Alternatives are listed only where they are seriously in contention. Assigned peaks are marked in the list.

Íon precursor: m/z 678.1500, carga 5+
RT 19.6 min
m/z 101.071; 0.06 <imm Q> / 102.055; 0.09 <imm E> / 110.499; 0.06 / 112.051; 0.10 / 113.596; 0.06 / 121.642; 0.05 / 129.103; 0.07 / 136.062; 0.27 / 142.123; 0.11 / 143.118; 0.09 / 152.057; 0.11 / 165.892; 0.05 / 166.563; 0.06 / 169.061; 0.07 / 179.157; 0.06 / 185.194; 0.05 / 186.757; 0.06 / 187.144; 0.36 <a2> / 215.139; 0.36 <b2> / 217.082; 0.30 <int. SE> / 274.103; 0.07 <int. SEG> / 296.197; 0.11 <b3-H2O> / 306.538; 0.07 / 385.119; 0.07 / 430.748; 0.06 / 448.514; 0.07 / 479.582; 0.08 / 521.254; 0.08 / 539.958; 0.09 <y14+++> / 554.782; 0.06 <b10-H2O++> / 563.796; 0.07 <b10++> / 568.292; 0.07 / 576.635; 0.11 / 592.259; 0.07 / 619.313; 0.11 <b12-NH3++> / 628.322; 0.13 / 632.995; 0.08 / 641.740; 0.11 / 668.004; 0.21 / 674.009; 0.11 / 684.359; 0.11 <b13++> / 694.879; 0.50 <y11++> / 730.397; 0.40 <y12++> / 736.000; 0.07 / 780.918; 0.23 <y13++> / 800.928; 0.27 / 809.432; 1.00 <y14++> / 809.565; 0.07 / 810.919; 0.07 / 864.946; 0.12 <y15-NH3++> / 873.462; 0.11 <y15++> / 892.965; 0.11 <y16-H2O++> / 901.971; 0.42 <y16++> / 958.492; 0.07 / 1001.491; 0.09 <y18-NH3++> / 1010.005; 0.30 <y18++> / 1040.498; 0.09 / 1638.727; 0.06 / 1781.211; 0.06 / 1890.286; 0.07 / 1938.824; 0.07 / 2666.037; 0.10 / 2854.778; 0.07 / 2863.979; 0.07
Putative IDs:
#1 LTVENSPKQEAGISEGQGTAGEEEEKKKQKR via the M+1 peak - 90%
Bonds covered: 9 of 30 | Source protein: Density-regulated protein (DENR, O43583) | Organism: Homo sapiens | Measured neutral mass: 3385.714 Da (M+1 peak) | Order not shown by the fragments: L1-T2, V3-E10, A11-I13, S14-E15, G21-R31

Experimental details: Sampled organism(s): Homo sapiens. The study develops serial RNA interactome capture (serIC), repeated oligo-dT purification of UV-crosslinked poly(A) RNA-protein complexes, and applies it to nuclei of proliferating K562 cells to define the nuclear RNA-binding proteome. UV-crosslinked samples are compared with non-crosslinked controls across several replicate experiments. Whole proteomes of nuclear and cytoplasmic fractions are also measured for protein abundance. Sample details: strain: K562; material: cytoplasmic fraction; extract: total protein; method: nanoLC-MS/MS Q Exactive Plus, data-dependent. Proteolysis: trypsin. The fragmentation method was HCD.